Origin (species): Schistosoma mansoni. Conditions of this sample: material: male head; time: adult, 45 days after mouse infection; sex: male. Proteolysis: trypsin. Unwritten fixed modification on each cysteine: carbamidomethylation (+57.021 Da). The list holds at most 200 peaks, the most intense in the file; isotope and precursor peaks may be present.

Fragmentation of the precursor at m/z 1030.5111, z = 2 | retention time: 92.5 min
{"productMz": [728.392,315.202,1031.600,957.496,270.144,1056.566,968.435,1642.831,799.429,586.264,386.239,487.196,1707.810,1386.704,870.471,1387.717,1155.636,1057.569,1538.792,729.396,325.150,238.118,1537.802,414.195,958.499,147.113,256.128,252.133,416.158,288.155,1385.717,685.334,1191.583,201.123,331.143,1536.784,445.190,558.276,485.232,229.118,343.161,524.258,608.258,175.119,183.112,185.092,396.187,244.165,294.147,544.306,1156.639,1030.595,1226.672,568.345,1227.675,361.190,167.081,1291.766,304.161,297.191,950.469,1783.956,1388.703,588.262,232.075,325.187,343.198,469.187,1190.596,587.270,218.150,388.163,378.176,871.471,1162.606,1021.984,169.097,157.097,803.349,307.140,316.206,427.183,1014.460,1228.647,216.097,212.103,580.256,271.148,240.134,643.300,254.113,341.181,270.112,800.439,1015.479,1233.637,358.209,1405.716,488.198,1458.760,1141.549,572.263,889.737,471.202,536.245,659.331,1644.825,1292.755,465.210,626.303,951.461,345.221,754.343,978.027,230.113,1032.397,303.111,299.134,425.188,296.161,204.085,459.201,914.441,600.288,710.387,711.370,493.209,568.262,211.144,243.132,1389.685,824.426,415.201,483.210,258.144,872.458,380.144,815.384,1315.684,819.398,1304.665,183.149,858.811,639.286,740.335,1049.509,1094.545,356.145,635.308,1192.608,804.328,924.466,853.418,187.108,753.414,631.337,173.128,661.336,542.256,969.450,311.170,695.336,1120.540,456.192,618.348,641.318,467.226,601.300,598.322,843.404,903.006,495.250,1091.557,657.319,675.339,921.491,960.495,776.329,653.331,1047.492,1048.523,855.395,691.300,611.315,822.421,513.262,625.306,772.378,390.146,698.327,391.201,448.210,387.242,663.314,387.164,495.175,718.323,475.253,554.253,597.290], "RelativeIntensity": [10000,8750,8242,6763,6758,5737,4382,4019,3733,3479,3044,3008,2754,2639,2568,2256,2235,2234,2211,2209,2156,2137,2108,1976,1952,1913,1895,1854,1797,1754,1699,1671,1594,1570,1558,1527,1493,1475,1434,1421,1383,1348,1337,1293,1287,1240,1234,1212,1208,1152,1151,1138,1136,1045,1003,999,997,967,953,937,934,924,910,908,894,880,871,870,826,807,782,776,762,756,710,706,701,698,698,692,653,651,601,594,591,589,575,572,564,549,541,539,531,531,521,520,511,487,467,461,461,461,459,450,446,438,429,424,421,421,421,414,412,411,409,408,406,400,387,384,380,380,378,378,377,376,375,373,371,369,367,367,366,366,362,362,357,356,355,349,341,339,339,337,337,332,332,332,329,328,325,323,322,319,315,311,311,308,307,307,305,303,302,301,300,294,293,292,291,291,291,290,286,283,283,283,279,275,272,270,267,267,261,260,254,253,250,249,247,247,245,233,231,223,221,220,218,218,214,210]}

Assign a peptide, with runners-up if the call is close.
LSSMPSACAVVSAAPSSAAPAK (secure)

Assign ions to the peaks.
y8 at 728.392 | y3 at 315.202 | y11 at 957.496 | b3-H2O at 270.144 | y12 at 1056.566 | y9 at 799.429 | internal PSACAV at 586.264 | y4 at 386.239 | internal PSACA at 487.196 | y15 at 1386.704 | y10 at 870.471 | y15 isotope at 1387.717 | y13 at 1155.636 | y12 isotope at 1057.569 | y8 isotope at 729.396 | internal PSA-H2O at 238.118 | internal PSSAA at 414.195 | y11 isotope at 958.499 | y1 at 147.113 | internal PSA at 256.128 | internal PSAC at 416.158 | b3 at 288.155 | b2 at 201.123 | internal CAV at 331.143 | internal APSS at 343.161 | b2-H2O at 183.112 | internal PS at 185.092 | y6 at 544.306 | y13 isotope at 1156.639 | y14 at 1226.672 | y14 isotope at 1227.675 | internal PS-H2O at 167.081 | y3-H2O at 297.191 | internal AC at 232.075 | internal PSACAV isotope at 587.270 | y2 at 218.150 | y10 isotope at 871.471 | internal AP at 169.097 | internal PS-CO at 157.097 | y3 isotope at 316.206 | internal SAA-H2O at 212.103 | b3-H2O isotope at 271.148 | internal AAP at 240.134 | y9 isotope at 800.439 | internal PSACA isotope at 488.198 | internal SAA at 230.113 | internal ACA at 303.111 | y8-H2O at 710.387 | y8-NH3 at 711.370 | internal PSSAA isotope at 415.201 | internal VSA at 258.144 | internal VS at 187.108 | y7 at 631.337 | a2 at 173.128 | internal AAPA at 311.170 | internal SACA at 390.146 | y4 isotope at 387.242

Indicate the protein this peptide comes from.
Large ribosomal subunit protein P2 (G4VFI4), residues 62 to 83.

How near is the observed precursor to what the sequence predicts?
Calculated m/z 1030.5112 implies an error of -0.1 ppm.